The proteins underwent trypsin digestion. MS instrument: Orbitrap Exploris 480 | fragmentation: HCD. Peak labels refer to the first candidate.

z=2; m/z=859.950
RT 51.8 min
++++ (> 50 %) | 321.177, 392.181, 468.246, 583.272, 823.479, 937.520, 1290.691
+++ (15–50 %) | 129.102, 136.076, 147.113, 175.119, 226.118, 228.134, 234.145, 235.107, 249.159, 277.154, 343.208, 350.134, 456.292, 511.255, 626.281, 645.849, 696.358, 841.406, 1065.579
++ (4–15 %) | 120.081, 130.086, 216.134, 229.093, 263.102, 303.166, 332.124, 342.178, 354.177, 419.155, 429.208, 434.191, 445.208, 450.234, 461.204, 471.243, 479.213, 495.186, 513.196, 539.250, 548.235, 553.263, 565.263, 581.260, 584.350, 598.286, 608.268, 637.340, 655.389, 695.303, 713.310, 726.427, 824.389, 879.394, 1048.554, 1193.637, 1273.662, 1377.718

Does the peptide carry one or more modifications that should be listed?
No, none.

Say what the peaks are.
y1 +R	175.12
y3 +PA	343.21
y4 +L	456.29
y5 +Q	584.35
y6 +A	655.39
y7 +A	726.43
y8 +P	823.48
y9 +N	937.52
y10 +Q	1065.58
y11 +Q	1193.64
y12 +P	1290.69
y12^2	645.85
y13 +S	1377.72
b2 +LN	228.13
b3 +N	342.18
b4 +S	429.21
y10-NH3	1048.55
y12-NH3	1273.66
y12-NH3^2	637.34
b8-NH3	879.39
int. PQQ	354.18

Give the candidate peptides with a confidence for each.
LNNSPQQNPAAQLPAR (near certain)

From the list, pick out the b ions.
b2, b3 and b4.

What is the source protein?
Unconventional myosin-VI (MYO6, E1BPK6), residues 1153 to 1168.